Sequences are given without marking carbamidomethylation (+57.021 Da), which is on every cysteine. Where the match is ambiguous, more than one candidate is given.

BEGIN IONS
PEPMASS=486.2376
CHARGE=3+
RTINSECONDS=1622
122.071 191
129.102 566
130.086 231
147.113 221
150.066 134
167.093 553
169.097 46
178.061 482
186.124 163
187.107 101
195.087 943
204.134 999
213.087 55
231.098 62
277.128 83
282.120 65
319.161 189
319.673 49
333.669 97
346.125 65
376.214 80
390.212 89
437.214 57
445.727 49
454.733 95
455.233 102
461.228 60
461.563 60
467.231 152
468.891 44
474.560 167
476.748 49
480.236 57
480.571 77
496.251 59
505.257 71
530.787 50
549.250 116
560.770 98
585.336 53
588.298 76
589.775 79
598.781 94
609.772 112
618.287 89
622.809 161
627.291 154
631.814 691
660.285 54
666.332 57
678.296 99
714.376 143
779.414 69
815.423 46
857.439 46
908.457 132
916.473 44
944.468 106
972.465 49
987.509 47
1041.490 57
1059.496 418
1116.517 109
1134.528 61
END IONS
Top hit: GHSDRLLETEDGK
Confidence in the match: high
Chemical formula: C59H97N19O24; Precursor mass error: -3.0 ppm; Protein: DNA replication licensing factor MCM4 (LOC113503128, A0A7E5WIZ7); Residues: 420-432; Species: Trichoplusia ni
Fragment annotation:
m/z 204.134: y2
m/z 195.087: b2
m/z 631.814: y11^2
m/z 129.102: y1-H2O
m/z 167.093: a2
m/z 130.086: y1-NH3
m/z 147.113: y1
m/z 319.161: y3
m/z 186.124: y2-H2O
m/z 622.809: y11-H2O^2
m/z 627.291: b11^2
m/z 467.231: y12^3
m/z 908.457: b8
m/z 549.250: y5
m/z 455.233: b8^2 13C
m/z 187.107: y2-NH3
m/z 678.296: y6
m/z 560.770: b10-H2O^2
m/z 333.669: b6^2
m/z 454.733: b8^2
m/z 390.212: b7^2
m/z 618.287: b11-H2O^2
m/z 277.128: b5^2
m/z 480.571: parent-H2O^3 13C
m/z 588.298: y10^2
m/z 505.257: b9^2
m/z 779.414: b7
m/z 346.125: int(TED)
m/z 282.120: b3
m/z 231.098: int(ET)
m/z 496.251: b9-H2O^2
m/z 666.332: b6
m/z 480.236: parent-H2O^3
m/z 213.087: int(ET-H2O)
m/z 660.285: y6-H2O
m/z 530.787: y9^2
m/z 445.727: b8-H2O^2

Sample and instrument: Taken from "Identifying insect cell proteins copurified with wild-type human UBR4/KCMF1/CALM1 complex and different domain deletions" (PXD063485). Species of origin: Trichoplusia ni. Experimental condition: strain: High Five cells; material: purified recombinant human UBR4/KCMF1/CALM1 complex with copurified insect proteins; extract: HisTrap affinity and size-exclusion purification. The proteins had been digested by trypsin. For these measurements the instrument was Orbitrap Exploris 480 and fragmentation was done by HCD.